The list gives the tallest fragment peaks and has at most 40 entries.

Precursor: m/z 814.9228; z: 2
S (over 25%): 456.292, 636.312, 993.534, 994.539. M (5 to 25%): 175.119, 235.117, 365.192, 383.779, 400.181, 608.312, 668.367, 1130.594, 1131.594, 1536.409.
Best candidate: VGDAGVHPVEPDALPR
ID confidence: 0.90
Next best: -
Modified residues: none; Mass error: -0.5 ppm; Cleavages seen: 6 of 15; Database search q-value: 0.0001; Neutral mass: 1627.831 Da; Residues the ladder does not order: V1-G5, P8-E10, P11-D12, A13-P15
Annotated peaks: 175.119: y1, 235.117: int. HP, 365.192: int. AGVH, 400.181: b5, 456.292: y4, 608.312: a7, 636.312: b7, 668.367: y6, 993.534: y9, 1130.594: y10

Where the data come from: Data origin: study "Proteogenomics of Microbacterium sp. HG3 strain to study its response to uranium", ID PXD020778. The sample is from Microbacterium sp. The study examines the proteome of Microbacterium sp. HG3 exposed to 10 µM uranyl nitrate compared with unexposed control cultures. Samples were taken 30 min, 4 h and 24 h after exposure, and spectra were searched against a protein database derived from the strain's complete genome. Cleavage enzyme: trypsin. The mass spectrometer was Q Exactive HF.